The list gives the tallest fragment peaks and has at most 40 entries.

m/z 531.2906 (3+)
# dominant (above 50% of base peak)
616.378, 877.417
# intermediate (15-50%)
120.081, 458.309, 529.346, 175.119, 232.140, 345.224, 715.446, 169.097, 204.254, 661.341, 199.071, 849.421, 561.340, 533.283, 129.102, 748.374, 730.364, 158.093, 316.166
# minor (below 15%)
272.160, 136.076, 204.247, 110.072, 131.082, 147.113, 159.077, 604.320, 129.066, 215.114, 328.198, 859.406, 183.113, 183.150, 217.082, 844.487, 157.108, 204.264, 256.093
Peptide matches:
#1 RFTQAGSEVSALLGR | 99%
Mods: none
Formula: C68H114N22O22
Theoretical neutral mass: 1590.8478 Da
Precursor mass error: +1.4 ppm
Explained intensity: 79%
Bonds covered: 11 of 14
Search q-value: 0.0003
Fragment ions: imm F = 120.081, int AG = 129.066, int SA-CO = 131.082, y1-H2O = 157.108, y1-NH3 = 158.093, int SA = 159.077, y1 = 175.119, int SE-H2O = 199.071, y2-NH3 = 215.114, int SE = 217.082, y2 = 232.140, int SAL = 272.160, y3-NH3 = 328.198, y3 = 345.224, y4 = 458.309, y5 = 529.346, b4 = 533.283, b5 = 604.320, y6 = 616.378, b6 = 661.341, y7 = 715.446, b7-H2O = 730.364, b7 = 748.374, y8 = 844.487, a8 = 849.421, b8-H2O = 859.406, b8 = 877.417

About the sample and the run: Digestion of the proteins employed trypsin. The mass spectrometer was Q Exactive.